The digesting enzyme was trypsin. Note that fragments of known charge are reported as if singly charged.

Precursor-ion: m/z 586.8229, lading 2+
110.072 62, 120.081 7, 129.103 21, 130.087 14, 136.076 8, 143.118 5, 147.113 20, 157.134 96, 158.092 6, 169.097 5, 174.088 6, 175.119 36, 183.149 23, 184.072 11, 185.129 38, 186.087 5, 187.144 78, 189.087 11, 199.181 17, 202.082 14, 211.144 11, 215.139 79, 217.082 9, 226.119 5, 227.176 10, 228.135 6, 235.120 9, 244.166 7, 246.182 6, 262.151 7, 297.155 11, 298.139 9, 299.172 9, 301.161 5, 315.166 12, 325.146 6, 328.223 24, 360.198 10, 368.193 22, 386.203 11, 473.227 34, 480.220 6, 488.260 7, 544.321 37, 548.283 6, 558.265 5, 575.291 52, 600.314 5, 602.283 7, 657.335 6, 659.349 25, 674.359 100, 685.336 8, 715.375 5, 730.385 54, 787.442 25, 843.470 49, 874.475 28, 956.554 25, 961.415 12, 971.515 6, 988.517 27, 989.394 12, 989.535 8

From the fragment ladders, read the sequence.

The precursor's neutral mass is 1171.631 Da, given m/z 586.8229 and charge 2+.

Reading from the C-terminal end, the y series starts at water plus a proton (19.018):
y1 175.119: +156.101 = R
y3 360.198: +185.079 = perhaps A + N, or G + Q (order unknown)
y4 488.260: +128.062 = Q
y5 575.291: +87.031 = S
y6 674.359: +99.068 = V
y7 787.442: +113.083 = L/I
y8 874.475: +87.033 = S
y9 988.517: +114.042 = N
MH+ exceeds the last y ion by 184.12, corresponding to perhaps A + L/I (order unknown)

b ions in order from the N-terminus, measured from a proton (1.007):
b2 185.129: +184.122 = perhaps A + L/I (order unknown)
b3 299.172: +114.043 = N
b4 386.203: +87.031 = S

Combined: [gap 184.122]NSLVSQ[gap 185.079]R. These steps give only the mass of each gap. Mass does not tell L from I, so L stands for either.

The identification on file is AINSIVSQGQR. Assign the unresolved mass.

AI weighs 184.121, for the gap of 184.122.
GQ weighs 185.080, for the gap of 185.079.
The whole peptide comes to 1171.631 Da, against 1171.631 measured.

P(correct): 0.99
Identified fragments:
* 157.134 = a2
* 158.092 = y1-NH3
* 175.119 = y1
* 185.129 = b2
* 297.155 = INS-H2O internal
* 299.172 = b3
* 315.166 = INS internal
* 360.198 = y3
* 368.193 = b4-H2O
* 386.203 = b4
* 488.260 = y4
* 558.265 = y5-NH3
* 575.291 = y5
* 657.335 = y6-NH3
* 674.359 = y6
* 787.442 = y7
* 874.475 = y8
* 988.517 = y9